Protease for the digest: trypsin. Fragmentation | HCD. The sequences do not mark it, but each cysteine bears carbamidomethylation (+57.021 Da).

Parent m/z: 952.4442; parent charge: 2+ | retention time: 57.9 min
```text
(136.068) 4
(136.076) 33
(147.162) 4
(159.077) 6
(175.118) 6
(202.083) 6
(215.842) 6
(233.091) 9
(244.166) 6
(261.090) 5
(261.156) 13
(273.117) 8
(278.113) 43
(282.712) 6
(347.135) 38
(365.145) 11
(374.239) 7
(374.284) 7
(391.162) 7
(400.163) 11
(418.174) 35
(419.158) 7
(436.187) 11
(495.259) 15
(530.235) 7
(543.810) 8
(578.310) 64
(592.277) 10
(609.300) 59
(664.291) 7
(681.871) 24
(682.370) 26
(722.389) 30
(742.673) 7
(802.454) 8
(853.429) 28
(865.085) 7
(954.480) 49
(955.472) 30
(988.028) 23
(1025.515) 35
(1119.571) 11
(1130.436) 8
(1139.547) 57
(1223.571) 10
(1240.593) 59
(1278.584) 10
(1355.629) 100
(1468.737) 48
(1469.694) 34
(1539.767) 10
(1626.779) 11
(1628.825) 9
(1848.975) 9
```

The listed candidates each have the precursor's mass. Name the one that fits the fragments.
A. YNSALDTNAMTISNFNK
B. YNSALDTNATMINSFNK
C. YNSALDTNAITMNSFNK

Candidate B.

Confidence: 99%
Identified fragments:
mz,ion
1355.63,y12
1240.59,y11
609.30,y5
1139.55,y10
954.48,y8
1468.74,y13
278.11,b2
347.14,b3-H2O
1025.52,y9
418.17,b4-H2O
136.08,Imm-Y
722.39,y6
853.43,y7
495.26,y4
261.16,y2
365.15,b3
436.19,b4
1626.78,y15
1539.77,y14
592.28,y5-NH3
1278.58,b12-NH3
1223.57,y11-NH3
664.29,b6
419.16,b4-NH3
159.08,int SA
202.08,int NS
261.09,b2-NH3